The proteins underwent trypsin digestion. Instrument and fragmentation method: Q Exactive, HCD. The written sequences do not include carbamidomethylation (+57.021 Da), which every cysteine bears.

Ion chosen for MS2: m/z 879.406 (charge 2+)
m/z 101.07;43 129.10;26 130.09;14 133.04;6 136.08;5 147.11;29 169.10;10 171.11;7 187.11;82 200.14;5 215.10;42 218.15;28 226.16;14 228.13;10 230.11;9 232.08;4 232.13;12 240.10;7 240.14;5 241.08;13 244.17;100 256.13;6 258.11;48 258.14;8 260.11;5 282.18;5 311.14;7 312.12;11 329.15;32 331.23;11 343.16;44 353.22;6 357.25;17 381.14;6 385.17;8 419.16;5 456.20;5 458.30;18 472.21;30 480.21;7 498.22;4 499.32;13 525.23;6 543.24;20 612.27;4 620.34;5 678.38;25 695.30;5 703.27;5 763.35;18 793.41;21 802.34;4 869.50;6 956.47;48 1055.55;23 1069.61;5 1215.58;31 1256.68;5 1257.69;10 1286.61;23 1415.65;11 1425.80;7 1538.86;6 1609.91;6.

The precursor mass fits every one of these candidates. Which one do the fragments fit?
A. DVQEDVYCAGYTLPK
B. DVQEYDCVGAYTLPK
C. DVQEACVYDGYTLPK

Answer: C

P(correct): 99%
Peak assignments:
- immonium Q, 101.07
- y1-H2O, 129.10
- y1-NH3, 130.09
- immonium C(cam), 133.04
- immonium Y, 136.08
- y1, 147.11
- a2, 187.11
- internal VQ-CO, 200.14
- b2, 215.10
- y2-H2O, 226.16
- internal VQ, 228.13
- internal QE-CO, 230.11
- internal AC, 232.08
- internal QE-H2O, 240.10
- y2, 244.17
- internal QE, 258.11
- internal CV, 260.11
- internal QEA-H2O, 311.14
- internal QEA, 329.15
- b3, 343.16
- y3, 357.25
- y4, 458.30
- b4, 472.21
- b5-H2O, 525.23
- b5, 543.24
- y6, 678.38
- b6, 703.27
- y13-H2O 2+, 763.35
- y7, 793.41
- b7, 802.34
- y8, 956.47
- y9, 1055.55
- y10, 1215.58
- y11, 1286.61
- y12, 1415.65
Further peaks fit a co-eluting peptide: VASLLEGRLETSPALAK, 2+, precursor 878.00. Ions: b2 171.11, y2 218.15, b3 258.14, y3 331.23, y5 499.32, b12 1256.68